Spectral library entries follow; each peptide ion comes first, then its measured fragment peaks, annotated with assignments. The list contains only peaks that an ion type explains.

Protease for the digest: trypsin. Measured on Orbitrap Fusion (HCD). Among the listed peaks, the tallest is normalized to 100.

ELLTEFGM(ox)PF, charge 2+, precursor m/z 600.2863
893.440, 2.6 (y8-CH4SO)
790.393, 2.9 (b7)
772.388, 3.8 (b7-H2O)
481.175, 4.2 (int EFGM(ox))
457.266, 1.9 (b4)
439.255, 4.7 (b4-H2O)
410.172, 2.1 (y3)
378.165, 2.2 (int TEF)
356.218, 2.2 (b3)
352.132, 7.7 (int FGM(ox))
334.139, 2.2 (int EFG)
263.139, 100.0 (y2)
243.133, 13.9 (b2)
231.097, 2.8 (int TE)
227.175, 3.9 (int LL)
225.123, 2.9 (b2-H2O)
215.138, 23.5 (a2)
213.087, 1.9 (int TE-H2O)
199.180, 6.1 (int LL-CO)
166.086, 2.4 (y1)
120.080, 17.2 (imm F)
Confidence: firm